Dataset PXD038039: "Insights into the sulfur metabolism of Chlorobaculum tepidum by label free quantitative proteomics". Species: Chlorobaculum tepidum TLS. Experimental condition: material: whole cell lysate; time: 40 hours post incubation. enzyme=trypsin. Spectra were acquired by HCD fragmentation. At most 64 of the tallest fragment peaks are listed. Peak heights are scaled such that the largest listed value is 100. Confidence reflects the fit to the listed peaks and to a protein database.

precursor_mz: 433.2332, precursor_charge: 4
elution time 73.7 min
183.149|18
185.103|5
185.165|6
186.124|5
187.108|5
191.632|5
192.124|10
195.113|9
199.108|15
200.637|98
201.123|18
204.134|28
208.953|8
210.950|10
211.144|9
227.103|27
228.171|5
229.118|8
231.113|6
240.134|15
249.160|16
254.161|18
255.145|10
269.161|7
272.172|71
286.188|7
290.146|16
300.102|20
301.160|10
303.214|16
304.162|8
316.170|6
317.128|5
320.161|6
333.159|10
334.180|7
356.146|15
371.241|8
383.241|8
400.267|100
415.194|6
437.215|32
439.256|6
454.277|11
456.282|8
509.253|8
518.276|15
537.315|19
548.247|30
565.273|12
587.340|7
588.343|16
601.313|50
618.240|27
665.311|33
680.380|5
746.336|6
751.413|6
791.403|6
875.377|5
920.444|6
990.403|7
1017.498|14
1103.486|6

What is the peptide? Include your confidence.
KVLDEKPEEFDPRK
Confidence: confident, 99%

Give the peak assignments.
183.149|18 none
185.103|5 none
185.165|6 none
186.124|5 none
187.108|5 none
191.632|5 none
192.124|10 y3-17(2+)
195.113|9 none
199.108|15 none
200.637|98 y3(2+)
201.123|18 none
204.134|28 none
208.953|8 none
210.950|10 none
211.144|9 b2-17
227.103|27 none
228.171|5 b2
229.118|8 none
231.113|6 none
240.134|15 none
249.160|16 none
254.161|18 none
255.145|10 none
269.161|7 none
272.172|71 none
286.188|7 y2-17
290.146|16 none
300.102|20 none
301.160|10 none
303.214|16 y2
304.162|8 none
316.170|6 none
317.128|5 none
320.161|6 none
333.159|10 none
334.180|7 none
356.146|15 int PEE
371.241|8 none
383.241|8 y3-17
400.267|100 y3
415.194|6 none
437.215|32 none
439.256|6 b4-17
454.277|11 none
456.282|8 b4
509.253|8 y8(2+)
518.276|15 none
537.315|19 none
548.247|30 none
565.273|12 none
587.340|7 none
588.343|16 none
601.313|50 none
618.240|27 int PEEFD
665.311|33 none
680.380|5 none
746.336|6 none
751.413|6 none
791.403|6 y6
875.377|5 none
920.444|6 y7
990.403|7 none
1017.498|14 y8
1103.486|6 none

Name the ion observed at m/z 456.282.
m/z 456.282 represents b4, namely the first 4 residues (KVLD), charge 1+.

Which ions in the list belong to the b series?
b2 and b4.